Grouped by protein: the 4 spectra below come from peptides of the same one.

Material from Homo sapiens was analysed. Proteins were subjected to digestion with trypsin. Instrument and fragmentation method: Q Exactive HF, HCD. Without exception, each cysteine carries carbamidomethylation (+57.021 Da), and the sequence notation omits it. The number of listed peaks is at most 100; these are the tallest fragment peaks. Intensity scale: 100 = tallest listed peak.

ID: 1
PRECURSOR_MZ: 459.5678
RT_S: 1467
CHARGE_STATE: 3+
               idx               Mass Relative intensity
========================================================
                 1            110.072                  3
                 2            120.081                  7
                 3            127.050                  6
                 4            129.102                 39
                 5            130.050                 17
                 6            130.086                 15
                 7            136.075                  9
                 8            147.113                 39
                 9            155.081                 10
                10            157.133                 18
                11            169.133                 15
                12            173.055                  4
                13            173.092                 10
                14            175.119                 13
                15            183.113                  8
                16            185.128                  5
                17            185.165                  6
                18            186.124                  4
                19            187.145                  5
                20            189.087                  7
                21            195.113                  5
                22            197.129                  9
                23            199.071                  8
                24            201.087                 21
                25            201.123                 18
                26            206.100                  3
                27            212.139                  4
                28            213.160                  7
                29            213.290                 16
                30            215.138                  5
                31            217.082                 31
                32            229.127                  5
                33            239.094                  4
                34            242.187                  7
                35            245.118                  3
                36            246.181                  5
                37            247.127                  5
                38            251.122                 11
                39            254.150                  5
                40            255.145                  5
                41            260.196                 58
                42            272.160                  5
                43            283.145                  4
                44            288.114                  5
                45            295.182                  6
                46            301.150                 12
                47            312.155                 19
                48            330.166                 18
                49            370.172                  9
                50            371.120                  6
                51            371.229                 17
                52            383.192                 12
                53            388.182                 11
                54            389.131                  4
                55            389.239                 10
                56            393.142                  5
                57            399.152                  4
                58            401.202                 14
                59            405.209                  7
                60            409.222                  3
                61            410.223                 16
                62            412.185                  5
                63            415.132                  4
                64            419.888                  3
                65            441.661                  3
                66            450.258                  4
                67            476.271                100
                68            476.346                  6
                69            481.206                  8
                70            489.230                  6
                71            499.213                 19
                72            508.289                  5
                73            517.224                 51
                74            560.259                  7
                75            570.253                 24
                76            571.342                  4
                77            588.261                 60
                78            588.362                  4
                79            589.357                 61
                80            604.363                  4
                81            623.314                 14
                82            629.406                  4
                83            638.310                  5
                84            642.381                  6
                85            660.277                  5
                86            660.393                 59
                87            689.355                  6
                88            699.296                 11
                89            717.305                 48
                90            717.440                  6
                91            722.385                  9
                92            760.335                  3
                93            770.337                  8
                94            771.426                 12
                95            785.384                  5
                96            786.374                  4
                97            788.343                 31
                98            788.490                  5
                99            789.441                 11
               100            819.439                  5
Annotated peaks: y1-H2O at 129.10, y1-NH3 at 130.09, y1 at 147.11, internal-AL-CO at 157.13, internal-GD at 173.06, internal-EA-CO at 173.09, internal-LS-H2O at 183.11, internal-AL at 185.13, b2 at 186.12, internal-SE-CO at 189.09, internal-SE-H2O at 199.07, internal-EA at 201.09, internal-LS at 201.12, internal-SE at 217.08, y2-H2O at 242.19, internal-ALS-H2O at 254.15, y2 at 260.20, internal-ALS at 272.16, y5 2+ at 295.18, b3 at 301.15, internal-LSE-H2O at 312.16, internal-LSE at 330.17, b4-H2O at 370.17, y3-H2O at 371.23, b4 at 388.18, internal-GDSE at 389.13, y3 at 389.24, internal-EALS at 401.20, y4 at 476.27, a5 at 489.23, b5-H2O at 499.21, b5 at 517.22, b6-H2O at 570.25, y5-H2O at 571.34, b6 at 588.26, y5 at 589.36, y6-H2O at 642.38, y6 at 660.39, b7-H2O at 699.30, b7 at 717.31, b8-H2O at 770.34, y7-H2O at 771.43, b8 at 788.34, y7 at 789.44
Sequence: KGDSEAEALSEIK (99%)

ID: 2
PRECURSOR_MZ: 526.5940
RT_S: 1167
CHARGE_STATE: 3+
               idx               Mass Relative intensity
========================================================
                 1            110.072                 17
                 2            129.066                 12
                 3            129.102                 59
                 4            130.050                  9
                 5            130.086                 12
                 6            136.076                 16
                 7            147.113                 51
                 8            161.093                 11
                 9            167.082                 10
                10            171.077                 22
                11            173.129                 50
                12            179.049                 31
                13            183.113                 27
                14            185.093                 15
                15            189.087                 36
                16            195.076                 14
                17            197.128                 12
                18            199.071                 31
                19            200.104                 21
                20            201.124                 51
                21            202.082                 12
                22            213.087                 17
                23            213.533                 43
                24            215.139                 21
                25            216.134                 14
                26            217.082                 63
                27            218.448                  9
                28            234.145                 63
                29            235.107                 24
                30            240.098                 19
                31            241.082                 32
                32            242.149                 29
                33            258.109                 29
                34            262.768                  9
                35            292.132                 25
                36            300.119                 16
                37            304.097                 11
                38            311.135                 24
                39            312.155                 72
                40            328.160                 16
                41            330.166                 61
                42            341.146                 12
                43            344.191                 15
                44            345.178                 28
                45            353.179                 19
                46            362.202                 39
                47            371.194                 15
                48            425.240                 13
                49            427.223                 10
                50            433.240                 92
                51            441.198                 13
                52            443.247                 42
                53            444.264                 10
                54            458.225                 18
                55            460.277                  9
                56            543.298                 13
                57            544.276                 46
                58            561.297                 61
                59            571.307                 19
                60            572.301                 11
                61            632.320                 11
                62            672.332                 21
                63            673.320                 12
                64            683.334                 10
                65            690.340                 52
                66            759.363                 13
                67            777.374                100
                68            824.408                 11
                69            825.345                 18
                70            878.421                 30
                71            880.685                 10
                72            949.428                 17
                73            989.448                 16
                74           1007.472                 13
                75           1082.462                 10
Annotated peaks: y1-H2O at 129.10, y1-NH3 at 130.09, y1 at 147.11, internal-TS-CO at 161.09, internal-TS-H2O at 171.08, a2 at 173.13, b2-H2O at 183.11, internal-TS at 189.09, internal-SE-H2O at 199.07, internal-QA at 200.10, b2 at 201.12, y2-H2O at 216.13, internal-SE at 217.08, y2 at 234.15, internal-QE-H2O at 240.10, internal-LQ at 242.15, internal-QE at 258.11, b3-H2O at 312.16, internal-QAQ at 328.16, b3 at 330.17, y3-H2O at 344.19, y3-NH3 at 345.18, internal-ELQ-H2O at 353.18, y3 at 362.20, internal-ELQ at 371.19, b4-H2O at 425.24, y4 at 433.24, b4 at 443.25, internal-SELQ at 458.23, y5-NH3 at 544.28, y5 at 561.30, b5 at 571.31, y6-H2O at 672.33, y6-NH3 at 673.32, y6 at 690.34, y7-H2O at 759.36, y7 at 777.37, y8 at 878.42, y9-H2O at 989.45, y9 at 1007.47
Sequence: LSELQETSEQAQSK (99%)

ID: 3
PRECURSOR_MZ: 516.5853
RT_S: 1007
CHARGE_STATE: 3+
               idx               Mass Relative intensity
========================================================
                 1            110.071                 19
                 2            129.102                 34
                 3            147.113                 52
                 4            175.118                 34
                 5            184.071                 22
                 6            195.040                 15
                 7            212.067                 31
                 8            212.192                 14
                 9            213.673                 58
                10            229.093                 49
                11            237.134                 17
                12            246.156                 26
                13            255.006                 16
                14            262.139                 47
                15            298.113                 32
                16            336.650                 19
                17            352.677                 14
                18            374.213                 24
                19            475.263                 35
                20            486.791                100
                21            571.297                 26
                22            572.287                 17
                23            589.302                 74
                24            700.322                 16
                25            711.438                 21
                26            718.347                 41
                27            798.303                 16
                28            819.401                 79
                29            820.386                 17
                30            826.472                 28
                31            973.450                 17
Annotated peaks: y1 at 175.12, b2-NH3 at 212.07, b2 at 229.09, y2 at 246.16, b3-H2O at 298.11, y3 at 374.21, y4 at 475.26, y5-H2O at 571.30, y5 at 589.30, y6 at 718.35, y7 at 819.40
Sequence: NNSLQTATENTQAR (99%)

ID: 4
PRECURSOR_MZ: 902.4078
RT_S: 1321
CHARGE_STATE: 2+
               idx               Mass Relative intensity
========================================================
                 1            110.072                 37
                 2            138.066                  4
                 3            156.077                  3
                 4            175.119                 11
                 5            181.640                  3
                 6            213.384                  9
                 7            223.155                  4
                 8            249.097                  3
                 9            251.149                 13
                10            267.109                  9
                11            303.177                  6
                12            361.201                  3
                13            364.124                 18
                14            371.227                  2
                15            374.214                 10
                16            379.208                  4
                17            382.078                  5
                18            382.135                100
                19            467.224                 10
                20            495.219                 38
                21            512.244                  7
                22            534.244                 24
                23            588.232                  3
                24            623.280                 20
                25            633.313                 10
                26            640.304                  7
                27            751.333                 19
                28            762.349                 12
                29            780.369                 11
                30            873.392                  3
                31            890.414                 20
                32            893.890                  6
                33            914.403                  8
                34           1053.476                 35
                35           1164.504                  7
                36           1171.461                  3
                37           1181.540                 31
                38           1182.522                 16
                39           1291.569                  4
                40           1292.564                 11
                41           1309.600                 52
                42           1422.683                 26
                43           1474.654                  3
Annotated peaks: immonium H at 110.07, y1 at 175.12, internal-HL-CO at 223.16, internal-EH-H2O at 249.10, internal-HL at 251.15, internal-EH at 267.11, y2 at 303.18, b3-H2O at 364.12, y3 at 374.21, internal-HLQ at 379.21, b3 at 382.14, a4 at 467.22, b4 at 495.22, y4 at 534.24, b5 at 623.28, y5 at 633.31, b6 at 751.33, y6 at 762.35, y12 2+ at 780.37, y7-NH3 at 873.39, y7 at 890.41, prec-NH3 2+ at 893.89, b7 at 914.40, y8 at 1053.48, y9-NH3 at 1164.50, y9 at 1181.54, y10-H2O at 1291.57, y10-NH3 at 1292.56, y10 at 1309.60, y11 at 1422.68
Sequence: DEHLQQYQEVCAQR (99%)

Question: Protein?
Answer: FK506-binding protein 15 (FKBP15, Q5T1M5).

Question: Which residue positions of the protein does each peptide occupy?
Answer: NNSLQTATENTQAR (617-630), LSELQETSEQAQSK (694-707), DEHLQQYQEVCAQR (818-831), KGDSEAEALSEIK (1009-1021).

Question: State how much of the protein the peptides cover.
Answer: The sequence coverage is 55 of 1219 residues, equal to 5%.